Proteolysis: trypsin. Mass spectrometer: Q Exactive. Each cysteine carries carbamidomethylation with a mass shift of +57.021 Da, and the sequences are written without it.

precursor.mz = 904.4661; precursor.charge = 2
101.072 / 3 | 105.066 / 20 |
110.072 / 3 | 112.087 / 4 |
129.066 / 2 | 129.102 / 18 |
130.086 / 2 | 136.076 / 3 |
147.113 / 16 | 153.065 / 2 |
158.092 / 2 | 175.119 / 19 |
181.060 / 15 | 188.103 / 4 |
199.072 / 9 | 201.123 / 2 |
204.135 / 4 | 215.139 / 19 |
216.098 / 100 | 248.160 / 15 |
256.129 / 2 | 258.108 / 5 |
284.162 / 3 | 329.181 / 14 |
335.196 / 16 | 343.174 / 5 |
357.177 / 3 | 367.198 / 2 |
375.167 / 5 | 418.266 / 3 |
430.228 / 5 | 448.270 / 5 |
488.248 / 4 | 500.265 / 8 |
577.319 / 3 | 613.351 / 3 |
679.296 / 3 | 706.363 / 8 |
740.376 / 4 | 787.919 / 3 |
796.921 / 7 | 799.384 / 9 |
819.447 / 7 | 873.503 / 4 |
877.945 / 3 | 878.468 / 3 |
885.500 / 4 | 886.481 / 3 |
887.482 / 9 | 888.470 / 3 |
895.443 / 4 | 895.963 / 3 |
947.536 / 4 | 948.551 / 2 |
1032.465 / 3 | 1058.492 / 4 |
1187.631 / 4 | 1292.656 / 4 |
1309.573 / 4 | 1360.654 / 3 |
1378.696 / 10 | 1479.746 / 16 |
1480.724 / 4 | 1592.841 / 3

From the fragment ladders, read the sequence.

In neutral form, the 2+ precursor at m/z 904.4661 has a mass of 1806.918 Da.

The y series goes from the C-terminus, and its starting value is water plus a proton (19.018):
y1 147.113: +128.095 = K
y2 248.160: +101.047 = T
y3 335.196: +87.036 = S
y4 448.270: +113.074 = L/I
y5 577.319: +129.049 = E
y6 706.363: +129.044 = E
y7 819.447: +113.084 = L/I
y8 947.536: +128.089 = K
y(n) 1378.696: +431.160 = residues not identified by this step
y(n) 1479.746: +101.050 = T
y(n) 1592.841: +113.095 = L/I
Mass difference, last y ion to MH+: 215.08 = a gap that fits N + T, or Q + S (order open)

The b series goes from the N-terminus, and its starting value is a proton (1.007):
b2 216.098: +215.091 = a gap that fits N + T, or Q + S (order open)
b3 329.181: +113.083 = L/I
b4 430.228: +101.047 = T
b(n) 1360.654: +930.426 = residues not identified by this step

Result: [215.091 Da]LT[431.160 Da]KLEELSTK, incomplete where a mass is shown. Read L as L or I.

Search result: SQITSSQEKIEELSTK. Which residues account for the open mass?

- SQ: calculated 215.091, observed 215.091
- SSQE: calculated 431.165, observed 431.160
Peptide mass: 1806.921 Da (calculated).

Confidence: secure, 99%
Assignments: 216.098 [b2], 215.139 [internal IT], 129.102 [y1-H2O], 147.113 [y1], 1479.746 [y13], 335.196 [y3], 248.160 [y2], 329.181 [b3], 1378.696 [y12], 199.072 [b2-NH3], 706.363 [y6], 819.447 [y7], 796.921 [y14^2], 448.270 [y4], 430.228 [b4], 258.108 [internal QE], 188.103 [a2], 947.536 [y8], 740.376 [y13^2], 1187.631 [y10-NH3], 577.319 [y5], 101.072 [Q immonium], 787.919 [y14-H2O^2], 1592.841 [y14], 895.963 [precursor-NH3^2], 1360.654 [b12], 130.086 [y1-NH3], 201.123 [internal LS]